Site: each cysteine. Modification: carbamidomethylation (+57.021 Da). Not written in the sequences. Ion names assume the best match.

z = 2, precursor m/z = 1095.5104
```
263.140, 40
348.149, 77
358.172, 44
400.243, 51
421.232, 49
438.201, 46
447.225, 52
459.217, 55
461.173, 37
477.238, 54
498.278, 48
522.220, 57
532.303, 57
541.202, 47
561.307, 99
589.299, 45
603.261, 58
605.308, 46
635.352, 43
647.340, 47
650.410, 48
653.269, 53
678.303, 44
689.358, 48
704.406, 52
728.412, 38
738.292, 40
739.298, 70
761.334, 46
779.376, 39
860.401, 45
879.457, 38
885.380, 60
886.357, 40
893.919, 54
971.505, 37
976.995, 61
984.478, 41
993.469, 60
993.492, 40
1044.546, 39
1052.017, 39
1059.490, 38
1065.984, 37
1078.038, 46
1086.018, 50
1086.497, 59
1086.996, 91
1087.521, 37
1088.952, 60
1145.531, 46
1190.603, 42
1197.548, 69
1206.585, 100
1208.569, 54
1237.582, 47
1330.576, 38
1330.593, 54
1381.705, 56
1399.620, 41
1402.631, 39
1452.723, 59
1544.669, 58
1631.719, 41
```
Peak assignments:
| m/z | ion |
|---|---|
| 348.15 | b3 |
| 447.23 | b4 |
| 522.22 | y4 |
| 647.34 | b6 |
| 738.29 | y6 |
| 885.38 | y7 |
| 993.47 | b10 |
| 1086.50 | p-H2O 2+ |
| 1087.00 | p-NH3 2+ |
| 1197.55 | y10 |
| 1206.59 | b12 |
| 1399.62 | y12 |
| 1452.72 | b14 |
Ranking:
* PSYVLSGSAMNVVFSEDEMK - 0.75

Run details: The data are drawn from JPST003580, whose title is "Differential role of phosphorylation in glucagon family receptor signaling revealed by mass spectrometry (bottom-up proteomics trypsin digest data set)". The sample was prepared from Homo sapiens. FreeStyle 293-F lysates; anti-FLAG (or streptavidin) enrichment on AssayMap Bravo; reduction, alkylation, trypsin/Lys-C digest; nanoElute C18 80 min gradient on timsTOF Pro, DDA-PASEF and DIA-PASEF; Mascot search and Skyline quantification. Proteins were cut into peptides with trypsin.